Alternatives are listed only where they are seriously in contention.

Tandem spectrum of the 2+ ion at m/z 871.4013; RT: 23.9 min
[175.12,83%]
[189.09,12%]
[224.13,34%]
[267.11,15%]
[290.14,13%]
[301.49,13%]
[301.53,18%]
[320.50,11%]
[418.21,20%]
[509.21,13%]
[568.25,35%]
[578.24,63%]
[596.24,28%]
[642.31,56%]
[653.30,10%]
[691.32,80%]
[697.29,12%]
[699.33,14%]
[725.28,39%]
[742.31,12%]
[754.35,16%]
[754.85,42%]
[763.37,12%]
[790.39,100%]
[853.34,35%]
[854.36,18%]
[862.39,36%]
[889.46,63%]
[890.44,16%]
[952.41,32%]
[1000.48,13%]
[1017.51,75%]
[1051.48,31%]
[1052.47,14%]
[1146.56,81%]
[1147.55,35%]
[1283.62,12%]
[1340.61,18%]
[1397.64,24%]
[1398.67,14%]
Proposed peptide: SEQGGHEQVVLC[Carbamidomethyl]QDR [0.99]
Modifications: carbamidomethylation on C12
Chemical formula: C69H112N24O27S
Theoretical neutral mass: 1740.7849 Da
Error: +1.8 ppm
Bonds covered: 13 of 14
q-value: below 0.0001
Protein: Valine dehydrogenase (OGH68_17450, A0ABY6IAU2)
Position in protein: 18-32
Taxon: Streptomyces peucetius
Measured neutral mass: 1740.788 Da
Stretches of unproven order: S1-E2
Peak labels: {"y1": 175.12, "y2": 290.14, "y3": 418.21, "y4": 578.24, "y5": 691.32, "y6": 790.39, "y7": 889.46, "y8": 1017.51, "y9": 1146.56, "y10": 1283.62, "y10 2+": 642.31, "y11": 1340.61, "y12": 1397.64, "y12 2+": 699.33, "y13 2+": 763.37, "b6": 596.24, "b7": 725.28, "b8": 853.34, "b9": 952.41, "b10": 1051.48, "y8-NH3": 1000.48, "y13-H2O 2+": 754.35, "y13-NH3 2+": 754.85, "b11-NH3": 1147.55, "a2": 189.09, "a6": 568.25, "a7": 697.29, "parent-H2O 2+": 862.39, "internal HE": 267.11}

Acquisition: The sample material stems from Streptomyces peucetius subsp. caesius. The sample was digested using trypsin. Fragment spectra were generated by HCD and measured on Q Exactive HF.